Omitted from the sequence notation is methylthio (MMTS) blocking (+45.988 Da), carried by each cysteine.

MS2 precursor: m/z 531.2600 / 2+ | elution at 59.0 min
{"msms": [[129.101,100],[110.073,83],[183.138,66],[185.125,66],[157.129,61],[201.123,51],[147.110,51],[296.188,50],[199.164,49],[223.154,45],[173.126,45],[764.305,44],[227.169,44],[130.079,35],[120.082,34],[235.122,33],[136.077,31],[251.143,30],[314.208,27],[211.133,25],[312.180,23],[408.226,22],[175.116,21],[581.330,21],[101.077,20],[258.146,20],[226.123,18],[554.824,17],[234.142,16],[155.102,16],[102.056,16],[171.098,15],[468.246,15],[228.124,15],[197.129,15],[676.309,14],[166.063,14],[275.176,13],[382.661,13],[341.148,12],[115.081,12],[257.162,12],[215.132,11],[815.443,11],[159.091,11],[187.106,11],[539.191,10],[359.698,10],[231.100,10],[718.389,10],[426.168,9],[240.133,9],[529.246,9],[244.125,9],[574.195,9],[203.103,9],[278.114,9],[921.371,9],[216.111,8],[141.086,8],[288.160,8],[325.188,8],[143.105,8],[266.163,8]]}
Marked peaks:
  147.110 y1 +K
  275.176 y2 +Q
  539.191 y4 +DC
  764.305 y6 +PQ
  382.661 y6(2+)
  185.125 b2 +AL
  129.101 y1-H2O
  258.146 y2-NH3
Hits:
  ALLPQDCQK | 90%
Chemical formula: C44H76N12O14S2 | Precursor mass error: +0.9 ppm | Explained intensity: 21% | Bonds covered: 5 of 8 | Neutral mass: 1060.505 Da

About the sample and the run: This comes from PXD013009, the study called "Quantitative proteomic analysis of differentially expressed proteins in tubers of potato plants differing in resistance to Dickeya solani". The origin of the sample is Solanum tuberosum. Sample details: material: tuber tissue. Digested with trypsin. Source instrument: Q Exactive.